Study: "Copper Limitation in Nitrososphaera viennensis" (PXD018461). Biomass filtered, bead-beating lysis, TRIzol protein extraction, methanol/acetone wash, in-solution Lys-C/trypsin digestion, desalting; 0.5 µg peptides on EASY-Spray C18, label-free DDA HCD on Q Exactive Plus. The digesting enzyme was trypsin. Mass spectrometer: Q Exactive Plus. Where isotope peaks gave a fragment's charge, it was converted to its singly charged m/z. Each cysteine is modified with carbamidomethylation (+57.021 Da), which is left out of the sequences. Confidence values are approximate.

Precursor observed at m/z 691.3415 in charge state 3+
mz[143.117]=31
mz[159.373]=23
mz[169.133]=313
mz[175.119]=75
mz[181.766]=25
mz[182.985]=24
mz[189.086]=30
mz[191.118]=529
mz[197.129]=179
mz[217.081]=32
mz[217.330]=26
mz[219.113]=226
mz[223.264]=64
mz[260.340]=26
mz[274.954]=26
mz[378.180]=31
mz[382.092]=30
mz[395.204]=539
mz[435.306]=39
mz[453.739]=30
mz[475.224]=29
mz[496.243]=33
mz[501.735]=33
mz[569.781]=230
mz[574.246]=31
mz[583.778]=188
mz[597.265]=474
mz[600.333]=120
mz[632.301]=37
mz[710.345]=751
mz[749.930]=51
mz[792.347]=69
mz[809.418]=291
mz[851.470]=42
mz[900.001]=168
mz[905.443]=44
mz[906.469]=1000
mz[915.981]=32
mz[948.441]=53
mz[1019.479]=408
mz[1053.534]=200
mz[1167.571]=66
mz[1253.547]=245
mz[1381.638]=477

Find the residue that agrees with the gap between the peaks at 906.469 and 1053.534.
The match is phenylalanine (F): gap 147.065, residue mass 147.068.

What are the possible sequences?
AFANNHHLNFPVLSDYGR 0.99

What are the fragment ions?
y1: 175.119
y3: 395.204
y5: 597.265
y6: 710.345
y7: 809.418
y8: 906.469
y8^2+: 453.739
y9: 1053.534
y10: 1167.571
b2: 219.113
b7: 792.347
b8: 905.443
b9: 1019.479
b10^2+: 583.778
b11^2+: 632.301
y3-17: 378.180
b9-17^2+: 501.735
a2: 191.118
PV-28 internal: 169.133
PV internal: 197.129

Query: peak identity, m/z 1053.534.
The signal at m/z 1053.534 corresponds to y9, namely the last 9 residues (FPVLSDYGR), charge 1+.

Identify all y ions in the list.
y1, y3, y5, y6, y7, y8, y9 and y10.

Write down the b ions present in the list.
b2, b7, b8, b9, b10 and b11.